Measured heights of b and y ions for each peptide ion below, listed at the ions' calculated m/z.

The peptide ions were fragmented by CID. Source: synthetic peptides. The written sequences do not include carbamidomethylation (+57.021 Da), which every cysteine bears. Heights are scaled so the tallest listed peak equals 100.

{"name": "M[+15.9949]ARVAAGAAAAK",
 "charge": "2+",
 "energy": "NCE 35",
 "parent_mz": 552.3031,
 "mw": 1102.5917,
 "peaks": [[218.15, 19, "y2"], [289.19, 14, "y3"], [337.18, 3, "b7(2+)"], [360.22, 10, "y4"], [372.69, 61, "b8(2+)"], [375.18, 5, "b3"], [408.21, 100, "b9(2+)"], [431.26, 7, "y5"], [443.73, 38, "b10(2+)"], [474.25, 13, "b4"], [479.25, 20, "b11(2+)"], [488.28, 27, "y6"], [545.29, 13, "b5"], [559.32, 4, "y7"], [616.32, 9, "b6"], [630.36, 9, "y8"], [673.35, 10, "b7"], [729.43, 8, "y9"], [744.38, 29, "b8"], [815.42, 35, "b9"], [886.46, 68, "b10"], [956.56, 18, "y11"], [957.49, 83, "b11"]]}

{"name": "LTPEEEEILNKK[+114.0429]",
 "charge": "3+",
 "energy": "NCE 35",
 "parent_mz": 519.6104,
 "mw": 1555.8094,
 "peaks": [[215.14, 8, "b2"], [308.69, 2, "y4(2+)"], [365.23, 2, "y5(2+)"], [503.29, 6, "y3"], [616.38, 4, "y4"], [671.85, 100, "y10(2+)"], [722.37, 2, "y11(2+)"], [828.36, 2, "b7"]]}

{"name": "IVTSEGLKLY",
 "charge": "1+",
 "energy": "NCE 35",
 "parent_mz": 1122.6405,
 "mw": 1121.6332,
 "peaks": [[423.26, 5, "y3"], [530.28, 2, "b5"], [536.34, 2, "y4"], [587.30, 7, "b6"], [593.37, 6, "y5"], [700.39, 16, "b7"], [722.41, 2, "y6"], [809.44, 4, "y7"], [828.48, 15, "b8"], [910.49, 7, "y8"], [941.57, 100, "b9"]]}

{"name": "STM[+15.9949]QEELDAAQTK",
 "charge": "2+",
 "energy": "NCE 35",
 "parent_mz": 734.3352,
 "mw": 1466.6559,
 "peaks": [[248.16, 9, "y2"], [376.22, 21, "y3"], [438.23, 3, "y8(2+)"], [447.26, 39, "y4"], [464.18, 12, "b4"], [502.75, 12, "y9(2+)"], [518.29, 30, "y5"], [566.78, 6, "y10(2+)"], [593.22, 24, "b5"], [633.32, 85, "y6"], [640.30, 100, "y11(2+)"], [690.82, 24, "y12(2+)"], [722.27, 30, "b6"], [746.40, 30, "y7"], [835.35, 15, "b7"], [875.45, 39, "y8"], [950.38, 18, "b8"], [1004.49, 36, "y9"], [1021.41, 18, "b9"], [1092.45, 21, "b10"], [1132.55, 27, "y10"], [1220.51, 15, "b11"], [1321.56, 6, "b12"]]}

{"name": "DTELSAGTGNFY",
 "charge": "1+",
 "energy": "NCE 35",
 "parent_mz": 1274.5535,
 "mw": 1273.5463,
 "peaks": [[459.21, 3, "b4"], [601.26, 4, "y5"], [617.28, 7, "b6"], [658.28, 24, "y6"], [674.30, 3, "b7"], [729.32, 18, "y7"], [775.35, 10, "b8"], [816.35, 23, "y8"], [832.37, 3, "b9"], [929.44, 16, "y9"], [946.41, 11, "b10"], [1058.48, 23, "y10"], [1093.48, 100, "b11"], [1159.53, 3, "y11"]]}

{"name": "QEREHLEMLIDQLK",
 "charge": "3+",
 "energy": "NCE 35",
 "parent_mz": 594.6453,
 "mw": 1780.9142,
 "peaks": [[260.20, 6, "y2"], [340.66, 26, "b5(2+)"], [388.26, 42, "y3"], [397.20, 48, "b6(2+)"], [430.75, 3, "y7(2+)"], [461.72, 100, "b7(2+)"], [503.28, 35, "y4"], [527.24, 81, "b8(2+)"], [543.25, 3, "b4"], [551.81, 19, "y9(2+)"], [583.78, 52, "b9(2+)"], [616.37, 74, "y5"], [620.34, 6, "y10(2+)"], [640.33, 23, "b10(2+)"], [680.31, 48, "b5"], [684.86, 3, "y11(2+)"], [697.84, 45, "b11(2+)"], [729.45, 58, "y6"], [761.87, 29, "b12(2+)"], [762.91, 16, "y12(2+)"], [793.40, 6, "b6"], [818.41, 13, "b13(2+)"], [827.44, 3, "y13(2+)"], [860.49, 87, "y7"], [922.44, 6, "b7"], [989.53, 55, "y8"], [1102.62, 6, "y9"]]}

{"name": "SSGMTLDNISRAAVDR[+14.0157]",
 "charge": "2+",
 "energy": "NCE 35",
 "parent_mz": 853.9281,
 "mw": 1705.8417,
 "peaks": [[304.16, 2, "y2"], [403.23, 2, "y3"], [464.18, 2, "b5"], [474.27, 4, "y4"], [508.29, 100, "y9(2+)"], [545.30, 11, "y5"], [565.80, 6, "y10(2+)"], [577.27, 3, "b6"], [581.78, 2, "b11(2+)"], [617.30, 1, "b12(2+)"], [622.34, 3, "y11(2+)"], [652.82, 2, "b13(2+)"], [672.87, 6, "y12(2+)"], [692.29, 7, "b7"], [701.41, 2, "y6"], [738.39, 5, "y13(2+)"], [759.86, 12, "b15(2+)"], [766.90, 6, "y14(2+)"], [788.44, 7, "y7"], [806.33, 3, "b8"], [810.41, 13, "y15(2+)"], [901.52, 2, "y8"], [919.42, 3, "b9"], [1006.45, 2, "b10"], [1015.56, 4, "y9"], [1130.59, 1, "y10"], [1162.55, 5, "b11"], [1233.59, 5, "b12"], [1304.63, 5, "b13"], [1344.72, 1, "y12"], [1403.69, 4, "b14"], [1518.72, 56, "b15"]]}

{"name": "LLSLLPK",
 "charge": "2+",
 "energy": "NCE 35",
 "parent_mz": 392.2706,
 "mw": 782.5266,
 "peaks": [[227.18, 32, "b2"], [244.17, 5, "y2"], [314.21, 4, "b3"], [357.25, 2, "y3"], [470.33, 3, "y4"], [540.38, 3, "b5"], [557.37, 100, "y5"], [670.45, 6, "y6"]]}

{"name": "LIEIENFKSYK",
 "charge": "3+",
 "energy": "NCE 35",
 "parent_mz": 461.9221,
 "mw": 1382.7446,
 "peaks": [[147.11, 3, "y1"], [199.11, 49, "y3(2+)"], [227.18, 29, "b2"], [310.18, 6, "y2"], [356.22, 10, "b3"], [393.71, 16, "y6(2+)"], [397.21, 24, "y3"], [469.30, 3, "b4"], [494.28, 10, "b8(2+)"], [514.77, 13, "y8(2+)"], [579.30, 100, "y9(2+)"], [598.34, 7, "b5"], [619.33, 2, "b10(2+)"], [635.84, 45, "y10(2+)"], [786.41, 10, "y6"], [915.46, 7, "y7"], [1028.54, 1, "y8"]]}

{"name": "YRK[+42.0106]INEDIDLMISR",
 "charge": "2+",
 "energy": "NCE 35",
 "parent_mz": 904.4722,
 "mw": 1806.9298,
 "peaks": [[320.17, 3, "b2"], [375.24, 2, "y3"], [490.28, 2, "b3"], [506.28, 4, "y4"], [595.30, 3, "b9(2+)"], [603.36, 4, "b4"], [619.36, 100, "y5"], [651.84, 3, "b10(2+)"], [659.84, 1, "y11(2+)"], [717.40, 6, "b5"], [734.39, 6, "y6"], [744.89, 1, "y12(2+)"], [773.90, 5, "b12(2+)"], [817.42, 2, "b13(2+)"], [822.94, 3, "y13(2+)"], [846.45, 9, "b6"], [847.47, 60, "y7"], [961.47, 68, "b7"], [962.50, 26, "y8"], [1074.56, 4, "b8"], [1091.54, 8, "y9"], [1189.58, 91, "b9"], [1205.58, 16, "y10"], [1302.67, 6, "b10"], [1318.67, 8, "y11"], [1433.71, 7, "b11"], [1488.77, 11, "y12"], [1546.79, 5, "b12"], [1633.83, 4, "b13"]]}

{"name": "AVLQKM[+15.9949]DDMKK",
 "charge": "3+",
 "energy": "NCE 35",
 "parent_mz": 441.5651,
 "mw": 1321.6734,
 "peaks": [[147.11, 2, "y1"], [171.11, 11, "b2"], [203.63, 1, "y3(2+)"], [261.14, 2, "y4(2+)"], [284.20, 2, "b3"], [344.20, 1, "b6(2+)"], [392.17, 2, "y6(2+)"], [406.25, 5, "y3"], [412.26, 2, "b4"], [456.22, 5, "y7(2+)"], [459.22, 1, "b8(2+)"], [520.25, 11, "y8(2+)"], [521.28, 3, "y4"], [524.74, 2, "b9(2+)"], [540.35, 3, "b5"], [576.79, 100, "y9(2+)"], [588.79, 5, "b10(2+)"], [626.33, 5, "y10(2+)"]]}

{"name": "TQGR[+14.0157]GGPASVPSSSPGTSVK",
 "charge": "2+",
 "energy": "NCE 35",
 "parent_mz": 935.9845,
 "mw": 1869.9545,
 "peaks": [[333.21, 5, "y3"], [434.26, 4, "y4"], [457.25, 4, "b4"], [463.25, 1, "b10(2+)"], [473.75, 1, "y10(2+)"], [491.28, 3, "y5"], [514.27, 2, "b5"], [571.29, 6, "b6"], [588.34, 58, "y6"], [668.35, 1, "b7"], [675.37, 14, "y7"], [690.85, 2, "b15(2+)"], [707.86, 1, "y16(2+)"], [719.36, 1, "b16(2+)"], [739.38, 10, "b8"], [762.40, 8, "y8"], [769.88, 1, "b17(2+)"], [792.92, 2, "y17(2+)"], [813.40, 5, "b18(2+)"], [821.43, 13, "y18(2+)"], [826.42, 16, "b9"], [849.43, 6, "y9"], [862.93, 6, "b19(2+)"], [885.46, 2, "y19(2+)"], [925.48, 100, "b10"], [946.48, 67, "y10"], [1022.54, 3, "b11"], [1045.55, 12, "y11"], [1109.57, 10, "b12"], [1132.58, 9, "y12"], [1196.60, 17, "b13"], [1283.63, 74, "b14"], [1300.67, 5, "y14"], [1357.70, 4, "y15"], [1414.72, 9, "y16"], [1437.71, 5, "b16"], [1538.76, 7, "b17"], [1625.79, 5, "b18"], [1724.86, 4, "b19"]]}